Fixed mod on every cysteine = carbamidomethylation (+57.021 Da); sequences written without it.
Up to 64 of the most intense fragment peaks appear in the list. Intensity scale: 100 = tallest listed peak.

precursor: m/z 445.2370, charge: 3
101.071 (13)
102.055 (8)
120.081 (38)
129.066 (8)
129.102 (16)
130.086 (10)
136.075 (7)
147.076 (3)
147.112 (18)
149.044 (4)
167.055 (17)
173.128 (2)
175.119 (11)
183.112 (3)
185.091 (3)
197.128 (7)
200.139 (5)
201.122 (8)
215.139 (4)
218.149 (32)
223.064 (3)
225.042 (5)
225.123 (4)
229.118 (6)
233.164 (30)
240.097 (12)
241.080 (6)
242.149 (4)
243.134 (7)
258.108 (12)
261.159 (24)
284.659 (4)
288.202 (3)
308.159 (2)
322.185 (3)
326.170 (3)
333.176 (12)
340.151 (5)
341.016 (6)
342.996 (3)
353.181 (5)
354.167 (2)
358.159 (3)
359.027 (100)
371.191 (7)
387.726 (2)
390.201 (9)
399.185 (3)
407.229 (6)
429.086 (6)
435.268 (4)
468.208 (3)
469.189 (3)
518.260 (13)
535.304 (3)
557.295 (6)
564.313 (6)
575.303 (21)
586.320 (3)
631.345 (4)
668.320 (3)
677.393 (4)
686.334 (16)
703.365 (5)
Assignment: FLEQLQELDAK (0.99)
Mass error: -2.5 ppm
Matched intensity: 59%
Bonds covered: 8 of 10
Source protein: Vacuolar protein sorting-associated protein 52 homolog (VPS52, Q8N1B4)
Taxon: Homo sapiens
Annotated peaks: 101.071 imm(Q), 102.055 imm(E), 120.081 imm(F), 129.102 y1-H2O, 130.086 y1-NH3, 147.112 y1, 200.139 y2-H2O, 201.122 y2-NH3, 215.139 int. LE-CO, 218.149 y2, 225.123 int. LE-H2O, 229.118 int. LD, 233.164 a2, 240.097 int. EQ-H2O, 242.149 int. QL, 243.134 int. LE, 258.108 int. EQ, 261.159 b2, 333.176 y3, 340.151 int. ELD-H2O, 353.181 int. LEQ-H2O, 358.159 int. ELD, 371.191 int. LEQ, 390.201 b3, 518.260 b4, 557.295 y5-H2O, 575.303 y5, 631.345 b5, 686.334 y6-NH3, 703.365 y6

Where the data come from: The sample material stems from Homo sapiens. Experimental condition: material: colorectal tissue, microdissected cells (FFPE); clinical group: adenoma. For digestion, trypsin was used. Fragmentation by HCD.